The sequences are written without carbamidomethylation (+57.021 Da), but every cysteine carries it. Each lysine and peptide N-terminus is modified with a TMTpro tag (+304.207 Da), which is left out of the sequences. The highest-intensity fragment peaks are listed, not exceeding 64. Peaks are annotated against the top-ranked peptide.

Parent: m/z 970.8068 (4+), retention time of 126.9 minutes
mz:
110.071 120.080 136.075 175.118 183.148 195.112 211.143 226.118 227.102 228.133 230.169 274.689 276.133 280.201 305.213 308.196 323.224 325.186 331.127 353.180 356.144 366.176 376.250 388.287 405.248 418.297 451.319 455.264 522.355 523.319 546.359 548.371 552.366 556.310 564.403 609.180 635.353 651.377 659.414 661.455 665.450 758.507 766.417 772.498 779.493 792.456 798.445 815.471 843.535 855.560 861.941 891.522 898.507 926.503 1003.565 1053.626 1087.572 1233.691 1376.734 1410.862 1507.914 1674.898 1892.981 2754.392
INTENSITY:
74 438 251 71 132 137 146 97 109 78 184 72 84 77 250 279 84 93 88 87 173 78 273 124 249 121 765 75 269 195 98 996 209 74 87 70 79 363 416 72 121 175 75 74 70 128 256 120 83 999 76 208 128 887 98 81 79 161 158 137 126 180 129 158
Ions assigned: 451.319 -> y1 +K | 548.371 -> y2 +P | 274.689 -> y2^2+ | 661.455 -> y3 +L | 758.507 -> y4 +P | 855.560 -> y5 +P | 1410.862 -> y10 | 1507.914 -> y11 +P | 376.250 -> b1 +A | 523.319 -> b2 +F | 651.377 -> b3 +Q | 798.445 -> b4 +F | 926.503 -> b5 +Q | 1233.691 -> b8 +PPL | 898.507 -> a5 | 183.148 -> internal-PL-CO | 195.112 -> internal-PP | 211.143 -> internal-PL | 226.118 -> internal-QP | 276.133 -> internal-FQ | 308.196 -> internal-PPL | 353.180 -> internal-PPGT | 405.248 -> internal-PPLP | 455.264 -> internal-PPLF | 556.310 -> internal-PPLFT | 120.080 -> imm(F) | 305.213 -> tag ion
Candidate: AFQFQPPLPPGTPPPLPQGTPPPLFTPPLPK
Posterior probability: 90%
Alternative assignments: -
PTMs: only the fixed ones
Formula: C177[13C]14H289N37[15N]4O44
Share of listed intensity explained: 62%
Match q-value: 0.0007
Protein match: Zinc finger CCHC domain-containing protein 8 (Zcchc8, Q9CYA6)
Position in protein: 463-493
Neutral mass: 3879.198 Da
Order not shown by the fragments: P6-L8, P9-T20, P22-T26

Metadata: The sample comes from Mus musculus. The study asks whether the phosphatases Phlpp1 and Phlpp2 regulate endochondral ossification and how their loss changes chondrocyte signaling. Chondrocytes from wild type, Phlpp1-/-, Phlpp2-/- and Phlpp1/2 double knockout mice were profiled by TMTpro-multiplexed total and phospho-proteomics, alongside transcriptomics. Recorded for this sample: material: chondrocytes; extract: total protein (unenriched); fraction: 11. Proteins were subjected to digestion with trypsin. Source instrument: Orbitrap Fusion Lumos.